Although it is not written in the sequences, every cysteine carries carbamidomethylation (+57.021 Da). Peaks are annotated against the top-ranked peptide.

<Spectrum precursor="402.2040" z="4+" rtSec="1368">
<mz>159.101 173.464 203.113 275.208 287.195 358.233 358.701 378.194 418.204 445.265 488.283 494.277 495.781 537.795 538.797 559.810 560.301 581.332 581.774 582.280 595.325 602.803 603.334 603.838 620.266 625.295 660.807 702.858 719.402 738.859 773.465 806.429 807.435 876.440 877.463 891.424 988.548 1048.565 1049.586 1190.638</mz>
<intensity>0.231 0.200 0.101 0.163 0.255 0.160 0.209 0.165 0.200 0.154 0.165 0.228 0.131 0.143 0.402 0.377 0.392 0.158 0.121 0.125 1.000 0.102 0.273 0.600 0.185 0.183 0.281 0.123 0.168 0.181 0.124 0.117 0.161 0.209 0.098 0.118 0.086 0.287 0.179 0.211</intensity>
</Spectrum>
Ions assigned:
| m/z | ion |
|---|---|
| 287.195 | z2 |
| 358.233 | z3 |
| 445.265 | z4 |
| 560.301 | z5 |
| 358.701 | z6^2+ |
| 494.277 | z9^2+ |
| 537.795 | z10^2+ |
| 702.858 | z13^2+ |
| 203.113 | c2 |
| 418.204 | c4 |
| 620.266 | c6 |
| 891.424 | c9 |
| 581.774 | c11^2+ |
| 625.295 | c12^2+ |
| 660.807 | c13^2+ |
| 738.859 | c14^2+ |
| 582.280 | c11^2+ M+1 |
Leading candidate: ANSQDSLASRDSARK 0.99
Elemental formula: C62H108N24O26 | Bonds covered: 10 of 14 | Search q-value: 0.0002 | From protein: Microtubule-associated protein 1S (Map1s, Q8C052) | Organism: Mus musculus | Order not fixed by the main ion series: A1-N2, S3-Q4, L7-S9

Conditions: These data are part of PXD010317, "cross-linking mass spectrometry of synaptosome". Biological source: Mus musculus. Recorded for this sample: run type: fraction series; strain: C57BL/6; material: hippocampus; extract: synaptosome fraction; treatment: DSSO cross-linking; fraction: SCX fraction 19. Cleaved with trypsin. Instrument: LTQ Orbitrap Elite (fragmentation by ETD).